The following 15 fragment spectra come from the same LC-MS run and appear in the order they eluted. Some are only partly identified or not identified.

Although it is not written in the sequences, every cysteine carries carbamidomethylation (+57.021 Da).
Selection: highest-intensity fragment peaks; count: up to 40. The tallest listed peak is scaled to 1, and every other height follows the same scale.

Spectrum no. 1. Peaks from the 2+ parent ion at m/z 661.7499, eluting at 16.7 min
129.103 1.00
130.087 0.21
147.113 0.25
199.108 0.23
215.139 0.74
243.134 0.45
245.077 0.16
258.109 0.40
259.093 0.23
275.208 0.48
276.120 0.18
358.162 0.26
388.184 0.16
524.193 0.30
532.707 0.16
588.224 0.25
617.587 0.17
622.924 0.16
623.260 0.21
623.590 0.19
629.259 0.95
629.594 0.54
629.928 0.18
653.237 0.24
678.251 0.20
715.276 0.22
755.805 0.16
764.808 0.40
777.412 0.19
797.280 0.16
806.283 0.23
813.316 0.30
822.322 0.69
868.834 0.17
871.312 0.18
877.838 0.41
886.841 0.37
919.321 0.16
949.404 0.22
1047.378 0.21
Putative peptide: TPS[Phospho]ASHEEQQE (possible); TPSAS[Phospho]HEEQQE (unlikely); T[Phospho]PSASHEEQQE (unlikely)
Same sequence; the site is what is uncertain.
Fragment ions for the first candidate:
199.108: b2+
258.109: y2-H2O+
259.093: y2-NH3+
276.120: y2+
524.193: b9++
588.224: b10++
653.237: precursor-NH3++
919.321: b8+
949.404: b9-H3PO4+
1047.378: b9+

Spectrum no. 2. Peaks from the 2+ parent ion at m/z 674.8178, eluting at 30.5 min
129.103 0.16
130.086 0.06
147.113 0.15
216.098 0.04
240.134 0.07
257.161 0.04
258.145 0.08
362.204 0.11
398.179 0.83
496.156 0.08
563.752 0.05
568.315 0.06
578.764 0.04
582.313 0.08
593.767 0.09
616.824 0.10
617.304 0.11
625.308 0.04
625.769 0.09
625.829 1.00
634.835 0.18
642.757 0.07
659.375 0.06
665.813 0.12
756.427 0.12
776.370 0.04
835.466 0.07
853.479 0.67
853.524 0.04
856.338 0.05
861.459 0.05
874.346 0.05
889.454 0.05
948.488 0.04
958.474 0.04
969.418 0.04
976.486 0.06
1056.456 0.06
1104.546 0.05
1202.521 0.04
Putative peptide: DRGS[Phospho]PPPSLSQK (confident)
Fragment ions:
129.103: y1-H2O+
130.086: y1-NH3+
147.113: y1+
216.098: internal SQ
257.161: y2-H2O+
258.145: y2-NH3+
362.204: y3+
398.179: b4-H3PO4+
496.156: b4+
568.315: y11-H3PO4++
617.304: y11++
625.829: precursor-H3PO4++
659.375: y6+
665.813: precursor-H2O++
756.427: y7+
776.370: b8-H3PO4+
835.466: y8-H2O+
853.479: y8+
856.338: b8-H2O+
874.346: b8+
889.454: b9-H3PO4+
969.418: b9-H2O+
976.486: b10-H3PO4+
1056.456: b10-H2O+
1104.546: b11-H3PO4+
1202.521: b11+

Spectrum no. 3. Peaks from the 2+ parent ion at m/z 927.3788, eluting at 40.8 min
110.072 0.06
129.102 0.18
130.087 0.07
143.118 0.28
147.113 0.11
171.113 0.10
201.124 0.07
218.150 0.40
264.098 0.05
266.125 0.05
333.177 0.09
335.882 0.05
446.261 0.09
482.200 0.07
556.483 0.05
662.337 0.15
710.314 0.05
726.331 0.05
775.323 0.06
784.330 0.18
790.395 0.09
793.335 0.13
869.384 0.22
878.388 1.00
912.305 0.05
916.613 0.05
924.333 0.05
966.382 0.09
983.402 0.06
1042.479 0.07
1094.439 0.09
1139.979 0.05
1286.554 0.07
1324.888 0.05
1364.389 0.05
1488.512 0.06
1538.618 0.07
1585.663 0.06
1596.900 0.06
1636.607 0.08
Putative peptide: AVES[Phospho]TDEDHQTDLDAK (possible); AVEST[Phospho]DEDHQTDLDAK (unlikely)
Same sequence; the site is what is uncertain.
Fragment ions for the first candidate:
110.072: imm(H)
129.102: y1-H2O+
130.087: y1-NH3+
143.118: a2+
147.113: y1+
171.113: b2+
201.124: y2-NH3+
218.150: y2+
266.125: internal HQ
333.177: y3+
446.261: y4+
482.200: internal DHQT
662.337: y6+
790.395: y7+
793.335: y14-H3PO4++
878.388: precursor-H3PO4++
966.382: b9-H3PO4+
1042.479: y9+
1094.439: b10-H3PO4+
1286.554: y11+
1538.618: b14-H3PO4+
1585.663: y14-H3PO4+
1636.607: b14+

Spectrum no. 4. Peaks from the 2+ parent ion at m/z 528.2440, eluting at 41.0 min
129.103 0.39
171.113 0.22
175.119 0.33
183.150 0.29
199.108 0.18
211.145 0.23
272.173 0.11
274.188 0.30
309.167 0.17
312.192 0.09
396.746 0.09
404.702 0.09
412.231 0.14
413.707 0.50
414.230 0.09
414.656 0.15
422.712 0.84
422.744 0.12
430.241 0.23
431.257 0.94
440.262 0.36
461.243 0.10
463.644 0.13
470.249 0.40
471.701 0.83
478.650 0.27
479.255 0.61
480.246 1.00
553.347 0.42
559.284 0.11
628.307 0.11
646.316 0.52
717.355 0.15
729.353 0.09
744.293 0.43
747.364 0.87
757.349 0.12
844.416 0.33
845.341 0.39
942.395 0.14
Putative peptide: LPTSESS[Phospho]VR (possible); LPTSES[Phospho]SVR (possible)
Same sequence; the site is what is uncertain.
Fragment ions for the first candidate:
171.113: internal PT-CO
175.119: y1+
183.150: a2+
199.108: internal PT
211.145: b2+
274.188: y2+
312.192: b3+
422.712: y8-H3PO4++
430.241: y4-H3PO4+
471.701: y8++
479.255: precursor-H3PO4++
559.284: y5-H3PO4+
646.316: y6-H3PO4+
744.293: y6+
747.364: y7-H3PO4+
844.416: y8-H3PO4+
845.341: y7+
942.395: y8+

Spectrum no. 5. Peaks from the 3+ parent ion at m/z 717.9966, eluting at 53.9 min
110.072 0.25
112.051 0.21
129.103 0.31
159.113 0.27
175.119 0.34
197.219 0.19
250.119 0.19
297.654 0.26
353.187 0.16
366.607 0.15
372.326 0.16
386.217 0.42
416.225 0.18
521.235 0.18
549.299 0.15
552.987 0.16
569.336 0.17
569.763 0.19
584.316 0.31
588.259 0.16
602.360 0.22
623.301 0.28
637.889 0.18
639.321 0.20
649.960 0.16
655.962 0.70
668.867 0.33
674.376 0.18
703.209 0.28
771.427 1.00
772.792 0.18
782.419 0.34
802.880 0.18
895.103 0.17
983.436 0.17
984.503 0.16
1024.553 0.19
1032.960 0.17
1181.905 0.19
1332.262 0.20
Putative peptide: SVPTETSEGS[Phospho]PGATPPPHAPR (possible); SVPTETS[Phospho]EGSPGATPPPHAPR (unlikely); SVPT[Phospho]ETSEGSPGATPPPHAPR (unlikely); SVPTET[Phospho]SEGSPGATPPPHAPR (unlikely)
Same sequence; the site is what is uncertain.
Fragment ions for the first candidate:
110.072: imm(H)
159.113: a2+
175.119: y1+
386.217: y7++
549.299: y11++
655.962: y19+++
674.376: y6+
771.427: y7+
983.436: y19++
1032.960: y20++

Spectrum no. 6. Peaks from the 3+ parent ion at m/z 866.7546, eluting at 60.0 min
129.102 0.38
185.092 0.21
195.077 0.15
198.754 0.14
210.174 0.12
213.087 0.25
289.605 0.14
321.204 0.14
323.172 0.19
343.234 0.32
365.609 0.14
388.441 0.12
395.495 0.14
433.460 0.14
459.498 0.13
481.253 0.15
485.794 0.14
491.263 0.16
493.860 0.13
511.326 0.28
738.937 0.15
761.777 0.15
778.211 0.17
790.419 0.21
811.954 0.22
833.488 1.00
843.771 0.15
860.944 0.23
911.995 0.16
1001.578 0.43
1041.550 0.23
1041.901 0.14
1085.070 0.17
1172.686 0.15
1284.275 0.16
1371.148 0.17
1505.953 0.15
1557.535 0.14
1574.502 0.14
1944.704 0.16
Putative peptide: ETTSGTTAEPVKNNS[Phospho]PAPPQPAPVK (probable)
Fragment ions:
129.102: y1-H2O+
213.087: b2-H2O+
323.172: internal PPQ
343.234: y3+
491.263: internal PAPPQ
511.326: y5+
811.954: y16-H3PO4++
833.488: y8+
860.944: y16++
911.995: y18-H3PO4++
1001.578: y10+
1041.550: y21-H3PO4++
1085.070: y22-H3PO4++

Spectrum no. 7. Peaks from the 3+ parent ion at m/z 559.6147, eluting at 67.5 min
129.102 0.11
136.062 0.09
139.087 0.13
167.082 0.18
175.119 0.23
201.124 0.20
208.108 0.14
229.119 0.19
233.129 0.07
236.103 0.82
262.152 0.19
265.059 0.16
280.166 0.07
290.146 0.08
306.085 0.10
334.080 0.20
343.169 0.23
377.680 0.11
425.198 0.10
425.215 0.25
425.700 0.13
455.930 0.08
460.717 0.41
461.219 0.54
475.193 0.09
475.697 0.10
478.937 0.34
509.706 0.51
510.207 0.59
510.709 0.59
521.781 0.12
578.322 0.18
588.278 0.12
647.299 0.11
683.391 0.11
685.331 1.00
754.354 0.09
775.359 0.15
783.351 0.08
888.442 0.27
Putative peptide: SGS[Phospho]PLLSSHVLDKEK (possible); S[Phospho]GSPLLSSHVLDKEK (unlikely)
Same sequence; the site is what is uncertain.
Fragment ions for the first candidate:
129.102: y1-H2O+
455.930: y12+++
521.781: y9++
578.322: y10++
683.391: y12++

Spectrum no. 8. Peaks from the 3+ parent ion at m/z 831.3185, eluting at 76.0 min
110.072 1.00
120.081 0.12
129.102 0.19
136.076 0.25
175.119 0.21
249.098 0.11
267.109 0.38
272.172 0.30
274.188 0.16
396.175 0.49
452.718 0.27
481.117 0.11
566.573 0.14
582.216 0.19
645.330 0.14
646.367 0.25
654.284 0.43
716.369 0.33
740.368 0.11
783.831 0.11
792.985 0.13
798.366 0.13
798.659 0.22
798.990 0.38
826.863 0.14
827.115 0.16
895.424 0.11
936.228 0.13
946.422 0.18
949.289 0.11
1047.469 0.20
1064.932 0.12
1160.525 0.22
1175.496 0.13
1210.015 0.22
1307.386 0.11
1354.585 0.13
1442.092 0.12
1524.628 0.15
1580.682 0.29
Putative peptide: HEAEDCKFSDDS[Phospho]DDDFVQPR (likely); HEAEDCKFS[Phospho]DDSDDDFVQPR (unlikely)
Same sequence; the site is what is uncertain.
Fragment ions for the first candidate:
110.072: imm(H)
120.081: imm(F)
175.119: y1+
249.098: b2-H2O+
267.109: b2+
272.172: y2+
582.216: b5+
646.367: y5+
798.659: precursor-H3PO4+++
798.990: precursor-H3PO4+++ isotope
826.863: y14-H3PO4++
1175.496: y10-H3PO4+
1524.628: y13-H3PO4+

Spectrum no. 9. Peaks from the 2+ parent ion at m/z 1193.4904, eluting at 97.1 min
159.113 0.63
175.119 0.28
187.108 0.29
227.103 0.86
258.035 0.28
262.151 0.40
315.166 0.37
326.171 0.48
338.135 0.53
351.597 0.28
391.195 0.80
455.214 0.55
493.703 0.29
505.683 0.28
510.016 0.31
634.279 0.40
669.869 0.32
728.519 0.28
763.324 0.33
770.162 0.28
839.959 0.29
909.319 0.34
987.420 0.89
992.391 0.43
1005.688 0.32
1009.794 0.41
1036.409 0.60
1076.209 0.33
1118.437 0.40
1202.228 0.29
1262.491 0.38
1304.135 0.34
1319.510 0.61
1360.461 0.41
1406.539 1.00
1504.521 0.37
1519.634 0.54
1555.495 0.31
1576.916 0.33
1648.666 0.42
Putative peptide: SVQPEVELSGGSGS[Phospho]GGDEGADESR (probable)
Fragment ions:
159.113: a2+
175.119: y1+
187.108: b2+
227.103: internal PE
262.151: y2+
315.166: b3+
326.171: internal PEV
391.195: y3+
455.214: internal PEVE
634.279: y6+
763.324: y7+
987.420: y21-H3PO4++
992.391: y10+
1036.409: y21++
1118.437: y12-H3PO4+
1262.491: y14-H3PO4+
1319.510: y15-H3PO4+
1360.461: y14+
1406.539: y16-H3PO4+
1504.521: y16+
1519.634: y17-H3PO4+
1648.666: y18-H3PO4+

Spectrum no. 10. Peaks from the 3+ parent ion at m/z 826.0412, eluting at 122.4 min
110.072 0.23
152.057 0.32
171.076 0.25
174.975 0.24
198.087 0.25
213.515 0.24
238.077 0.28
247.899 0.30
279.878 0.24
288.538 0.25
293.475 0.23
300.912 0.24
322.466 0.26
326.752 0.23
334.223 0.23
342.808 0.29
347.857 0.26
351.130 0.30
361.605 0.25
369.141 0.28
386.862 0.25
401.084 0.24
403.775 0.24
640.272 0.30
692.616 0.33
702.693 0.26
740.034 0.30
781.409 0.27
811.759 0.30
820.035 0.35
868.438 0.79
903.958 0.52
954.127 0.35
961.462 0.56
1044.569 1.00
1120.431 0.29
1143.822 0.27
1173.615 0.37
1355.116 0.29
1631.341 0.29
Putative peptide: QS[Phospho]STADAPEAQHEPGITITEWK (possible); QSS[Phospho]TADAPEAQHEPGITITEWK (unlikely); QSST[Phospho]ADAPEAQHEPGITITEWK (unlikely)
Same sequence; the site is what is uncertain.
Fragment ions for the first candidate:
110.072: imm(H)
198.087: b2-H3PO4+
820.035: precursor-H2O+++
868.438: y15++
903.958: y16++
961.462: y17++
1044.569: y9+
1173.615: y10+

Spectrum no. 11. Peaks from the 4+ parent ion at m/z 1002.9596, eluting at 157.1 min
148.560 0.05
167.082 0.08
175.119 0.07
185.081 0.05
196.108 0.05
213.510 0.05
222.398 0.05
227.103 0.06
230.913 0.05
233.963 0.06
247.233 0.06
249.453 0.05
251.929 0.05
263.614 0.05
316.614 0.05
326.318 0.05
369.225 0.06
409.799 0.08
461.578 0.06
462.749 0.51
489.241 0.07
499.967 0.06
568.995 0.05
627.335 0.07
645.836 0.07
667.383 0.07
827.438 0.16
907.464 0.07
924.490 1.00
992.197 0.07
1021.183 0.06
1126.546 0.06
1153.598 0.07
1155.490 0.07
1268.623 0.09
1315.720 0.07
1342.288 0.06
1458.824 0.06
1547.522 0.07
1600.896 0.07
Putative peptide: GAEPS[Phospho]PGGTPQPSRPGS[Phospho]PTGPPEVITEDTQPPQLGQER (unlikely); GAEPS[Phospho]PGGT[Phospho]PQPSRPGSPTGPPEVITEDTQPPQLGQER (unlikely); GAEPSPGGT[Phospho]PQPSRPGS[Phospho]PTGPPEVITEDTQPPQLGQER (unlikely)
Same sequence; the site is what is uncertain.
Fragment ions for the first candidate:
175.119: y1+
227.103: internal EP
462.749: y8++
489.241: y4+
827.438: y7+
907.464: y8-NH3+
924.490: y8+
1153.598: y10+
1268.623: y11+

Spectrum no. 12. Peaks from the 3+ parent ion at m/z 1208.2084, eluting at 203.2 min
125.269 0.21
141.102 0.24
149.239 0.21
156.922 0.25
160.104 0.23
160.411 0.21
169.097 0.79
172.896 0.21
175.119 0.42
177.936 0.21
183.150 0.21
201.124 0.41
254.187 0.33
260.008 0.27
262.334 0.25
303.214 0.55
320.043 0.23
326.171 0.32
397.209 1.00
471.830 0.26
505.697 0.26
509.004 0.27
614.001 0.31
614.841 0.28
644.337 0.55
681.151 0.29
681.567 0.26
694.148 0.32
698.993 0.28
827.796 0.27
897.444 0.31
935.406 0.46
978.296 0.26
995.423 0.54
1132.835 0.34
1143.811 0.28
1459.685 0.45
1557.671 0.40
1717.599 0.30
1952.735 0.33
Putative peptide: DLPAIPGVTS[Phospho]PTSDEPPMQASQSQLPSS[Phospho]PEDKR (unlikely); DLPAIPGVTSPTSDEPPMQASQS[Phospho]QLPSS[Phospho]PEDKR (unlikely); DLPAIPGVTSPTSDEPPMQAS[Phospho]QSQLPSS[Phospho]PEDKR (unlikely)
Same sequence; the site is what is uncertain.
Fragment ions for the first candidate:
175.119: y1+
201.124: a2+
303.214: y2+
326.171: b3+
397.209: b4+
644.337: y5+
897.444: y8-H3PO4+
995.423: y8+

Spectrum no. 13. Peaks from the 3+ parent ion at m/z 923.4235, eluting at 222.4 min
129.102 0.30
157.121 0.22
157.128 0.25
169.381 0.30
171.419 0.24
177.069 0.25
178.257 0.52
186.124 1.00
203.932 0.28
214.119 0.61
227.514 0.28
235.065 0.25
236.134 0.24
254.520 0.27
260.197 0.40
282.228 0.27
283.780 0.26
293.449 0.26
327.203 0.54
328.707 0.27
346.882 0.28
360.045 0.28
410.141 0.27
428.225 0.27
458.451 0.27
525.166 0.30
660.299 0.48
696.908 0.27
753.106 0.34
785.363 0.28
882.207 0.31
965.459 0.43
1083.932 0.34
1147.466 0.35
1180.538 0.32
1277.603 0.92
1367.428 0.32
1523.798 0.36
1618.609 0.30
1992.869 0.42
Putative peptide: NVIPDT[Phospho]PPST[Phospho]PLVPSQTSSEWDIK (possible); NVIPDT[Phospho]PPS[Phospho]TPLVPSQTSSEWDIK (unlikely); NVIPDTPPS[Phospho]T[Phospho]PLVPSQTSSEWDIK (unlikely)
Same sequence; the site is what is uncertain.
Fragment ions for the first candidate:
129.102: y1-H2O+
186.124: a2+
214.119: b2+
260.197: y2+
327.203: b3+
965.459: y8+
1277.603: y11+

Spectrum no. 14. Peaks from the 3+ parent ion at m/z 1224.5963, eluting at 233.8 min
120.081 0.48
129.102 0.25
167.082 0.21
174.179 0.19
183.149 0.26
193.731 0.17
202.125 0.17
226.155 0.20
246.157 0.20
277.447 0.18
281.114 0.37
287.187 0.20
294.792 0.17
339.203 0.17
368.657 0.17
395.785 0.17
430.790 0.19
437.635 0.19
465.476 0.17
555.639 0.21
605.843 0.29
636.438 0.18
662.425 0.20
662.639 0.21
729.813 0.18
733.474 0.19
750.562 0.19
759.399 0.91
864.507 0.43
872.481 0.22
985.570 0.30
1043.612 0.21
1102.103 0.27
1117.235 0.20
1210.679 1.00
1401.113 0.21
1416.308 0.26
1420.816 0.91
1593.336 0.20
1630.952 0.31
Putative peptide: SGSCSS[Phospho]PQPKPNYPPLS[Phospho]PPLPLPQLLPSVTEAR (unlikely); SGSCS[Phospho]S[Phospho]PQPKPNYPPLSPPLPLPQLLPSVTEAR (unlikely); SGSCS[Phospho]SPQPKPNYPPLS[Phospho]PPLPLPQLLPSVTEAR (unlikely); SGS[Phospho]CSS[Phospho]PQPKPNYPPLSPPLPLPQLLPSVTEAR (unlikely)
Same sequence; the site is what is uncertain.
Fragment ions for the first candidate:
226.155: internal PK
246.157: y2+
339.203: internal LPQ
605.843: y11++
662.425: internal PLPQLL
759.399: y7+
864.507: y16++
872.481: y8+
985.570: y9+
1210.679: y11+
1420.816: y13+
1630.952: y15+

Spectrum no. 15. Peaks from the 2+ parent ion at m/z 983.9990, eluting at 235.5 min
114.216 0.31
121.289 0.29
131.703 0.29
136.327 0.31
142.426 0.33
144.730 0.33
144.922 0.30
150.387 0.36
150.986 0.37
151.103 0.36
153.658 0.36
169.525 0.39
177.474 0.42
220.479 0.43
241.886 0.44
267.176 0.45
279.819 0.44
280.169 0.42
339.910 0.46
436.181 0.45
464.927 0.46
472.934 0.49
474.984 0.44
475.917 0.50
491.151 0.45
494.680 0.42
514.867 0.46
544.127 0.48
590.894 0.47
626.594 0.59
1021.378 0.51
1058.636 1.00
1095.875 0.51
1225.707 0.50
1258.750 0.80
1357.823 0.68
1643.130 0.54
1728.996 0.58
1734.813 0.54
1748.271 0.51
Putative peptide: S[Phospho]EEPSVSLPFLQTALLR (possible)
Fragment ions:
1058.636: y9+
1258.750: y11+
1357.823: y12+

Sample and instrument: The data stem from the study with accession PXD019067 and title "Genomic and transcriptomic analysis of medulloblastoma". The sample derives from Mus musculus. The study asks how loss of the nuclear-envelope phosphatase CTDNEP1 drives MYC-amplified medulloblastoma. Label-free phosphoproteomics compared primary cerebellar neural progenitor cells from Ctdnep1 conditional knockout mice with control mice to find candidate CTDNEP1 substrates. Conditions of this sample: material: cerebellar neural progenitor cells (primary culture); extract: phosphopeptides. Proteolytic enzyme: trypsin. The mass spectrometer was LTQ Orbitrap Elite.